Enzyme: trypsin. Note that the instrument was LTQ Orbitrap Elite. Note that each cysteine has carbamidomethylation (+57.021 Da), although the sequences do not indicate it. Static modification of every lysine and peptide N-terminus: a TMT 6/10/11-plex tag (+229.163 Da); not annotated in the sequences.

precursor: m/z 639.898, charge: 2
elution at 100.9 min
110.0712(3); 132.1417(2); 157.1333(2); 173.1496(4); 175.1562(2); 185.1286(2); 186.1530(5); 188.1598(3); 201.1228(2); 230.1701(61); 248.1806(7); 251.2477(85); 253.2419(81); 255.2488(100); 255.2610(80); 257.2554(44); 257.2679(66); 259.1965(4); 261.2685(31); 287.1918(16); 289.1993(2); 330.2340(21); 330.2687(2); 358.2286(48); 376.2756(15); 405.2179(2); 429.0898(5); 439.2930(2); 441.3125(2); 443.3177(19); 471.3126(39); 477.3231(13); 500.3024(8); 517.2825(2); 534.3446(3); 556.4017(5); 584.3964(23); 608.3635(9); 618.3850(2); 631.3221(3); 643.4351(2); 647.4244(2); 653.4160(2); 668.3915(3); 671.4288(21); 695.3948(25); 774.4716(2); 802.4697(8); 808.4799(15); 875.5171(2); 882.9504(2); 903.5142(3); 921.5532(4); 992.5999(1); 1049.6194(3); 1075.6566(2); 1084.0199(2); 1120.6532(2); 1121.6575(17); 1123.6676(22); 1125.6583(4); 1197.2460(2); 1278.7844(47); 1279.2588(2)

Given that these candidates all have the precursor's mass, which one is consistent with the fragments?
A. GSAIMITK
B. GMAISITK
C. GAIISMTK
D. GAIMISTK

C.

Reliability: 0.99
Annotated peaks: 230.1701 is cleaved tag | 358.2286 is b2 | 1278.7844 is prec | 471.3126 is b3 | 695.3948 is y4 | 584.3964 is b4 | 671.4288 is b5 | 330.2340 is a2 | 443.3177 is a3 | 287.1918 is b1 | 376.2756 is y1 | 808.4799 is y5 | 477.3231 is y2 | 608.3635 is y3 | 802.4697 is b6 | 556.4017 is a4 | 259.1965 is a1 | 903.5142 is b7 | 643.4351 is a5 | 653.4160 is b5-H2O | 774.4716 is a6 | 875.5171 is a7 | 992.5999 is y7